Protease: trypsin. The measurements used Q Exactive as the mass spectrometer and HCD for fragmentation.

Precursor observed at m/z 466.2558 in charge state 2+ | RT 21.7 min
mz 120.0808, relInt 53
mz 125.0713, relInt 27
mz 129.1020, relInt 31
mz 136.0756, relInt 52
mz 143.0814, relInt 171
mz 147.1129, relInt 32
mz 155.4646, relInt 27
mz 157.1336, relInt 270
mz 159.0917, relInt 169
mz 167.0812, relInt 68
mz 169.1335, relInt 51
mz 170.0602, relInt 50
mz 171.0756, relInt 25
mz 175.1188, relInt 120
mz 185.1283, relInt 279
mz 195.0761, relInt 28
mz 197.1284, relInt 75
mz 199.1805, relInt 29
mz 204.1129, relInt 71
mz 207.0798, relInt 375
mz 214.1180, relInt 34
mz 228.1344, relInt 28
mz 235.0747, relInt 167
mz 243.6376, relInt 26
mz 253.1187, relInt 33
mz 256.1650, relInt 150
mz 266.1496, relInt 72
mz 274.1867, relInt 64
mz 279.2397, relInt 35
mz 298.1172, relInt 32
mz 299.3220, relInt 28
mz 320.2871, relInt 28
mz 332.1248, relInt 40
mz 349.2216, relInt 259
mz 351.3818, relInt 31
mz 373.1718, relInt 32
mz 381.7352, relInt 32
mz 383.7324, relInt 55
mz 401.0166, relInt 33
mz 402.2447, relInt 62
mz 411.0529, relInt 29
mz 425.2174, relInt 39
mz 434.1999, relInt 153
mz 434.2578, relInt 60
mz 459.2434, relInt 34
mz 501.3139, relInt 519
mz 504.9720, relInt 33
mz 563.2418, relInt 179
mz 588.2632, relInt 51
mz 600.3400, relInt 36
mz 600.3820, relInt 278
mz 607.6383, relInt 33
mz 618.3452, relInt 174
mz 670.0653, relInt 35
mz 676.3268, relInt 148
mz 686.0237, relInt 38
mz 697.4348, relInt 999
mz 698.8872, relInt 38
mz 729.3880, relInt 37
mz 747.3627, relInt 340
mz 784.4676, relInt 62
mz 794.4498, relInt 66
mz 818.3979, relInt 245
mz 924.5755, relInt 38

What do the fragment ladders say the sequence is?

The precursor ion (m/z 466.2558, charge 2+) has a neutral mass of 930.497 Da.

y ions read from the C-terminal end; the starting point is water plus a proton (19.018):
y1 175.1188: +156.1010 = R
y2 274.1867: +99.0679 = V
y3 402.2447: +128.0580 = Q
y4 501.3139: +99.0692 = V
y5 600.3820: +99.0681 = V
y6 697.4348: +97.0528 = P
y7 784.4676: +87.0328 = S
From the last y ion up to MH+: 147.04 = M(+15.99)

Start at 1.007 (a proton) and follow the b series from the N-terminus:
b2 235.0747: +234.0674 = perhaps C + M, or M(+15.99) + S (order unknown)
b3 332.1248: +97.0501 = P

Record: peptide M(ox)SPVVQVR, matched; mass 930.496 Da, calculated.

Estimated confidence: high, 99%
Fragment ions: y1 (175.1188), y2 (274.1867), y3 (402.2447), y4 (501.3139), y5 (600.3820), y6 (697.4348), y6^2 (349.2216), y7 (784.4676), b2 (235.0747), b3 (332.1248), y7-H2O^2 (383.7324), b2-CH4SO (171.0756), a2 (207.0798), parent-CH4SO^2 (434.2578), internal PV-CO (169.1335), internal PV (197.1284), internal VQ (228.1344)